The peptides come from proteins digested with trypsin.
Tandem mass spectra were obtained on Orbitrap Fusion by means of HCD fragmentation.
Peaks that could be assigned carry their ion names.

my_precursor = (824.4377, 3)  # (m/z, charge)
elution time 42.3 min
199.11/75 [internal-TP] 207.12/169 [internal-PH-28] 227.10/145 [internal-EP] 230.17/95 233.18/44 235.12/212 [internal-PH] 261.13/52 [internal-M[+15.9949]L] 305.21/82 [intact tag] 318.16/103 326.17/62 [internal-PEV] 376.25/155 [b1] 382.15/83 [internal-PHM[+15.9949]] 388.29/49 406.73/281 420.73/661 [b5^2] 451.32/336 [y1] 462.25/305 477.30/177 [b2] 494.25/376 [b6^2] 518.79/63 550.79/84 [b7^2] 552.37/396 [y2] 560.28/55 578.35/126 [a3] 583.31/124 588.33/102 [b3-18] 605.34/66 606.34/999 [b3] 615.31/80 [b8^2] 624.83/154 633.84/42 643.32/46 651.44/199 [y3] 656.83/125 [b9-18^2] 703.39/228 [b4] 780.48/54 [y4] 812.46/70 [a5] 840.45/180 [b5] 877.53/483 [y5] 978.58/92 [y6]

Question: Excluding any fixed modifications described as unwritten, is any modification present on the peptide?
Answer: Yes. To report: a TMTpro tag on the N-terminus, oxidation on M6 and a TMTpro tag on K16.

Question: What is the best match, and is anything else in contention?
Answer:
  [+304.2071]-ATEPHM[+15.9949]LETYTPEVTK[+304.2071] | very high, 99%

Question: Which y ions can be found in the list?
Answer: y1, y2, y3, y4, y5 and y6.

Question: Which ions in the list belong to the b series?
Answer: b1, b2, b3, b4, b5, b6, b7 and b8.

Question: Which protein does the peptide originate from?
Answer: Exportin 7 (Xpo7, F1LQM9), residues 397 to 412.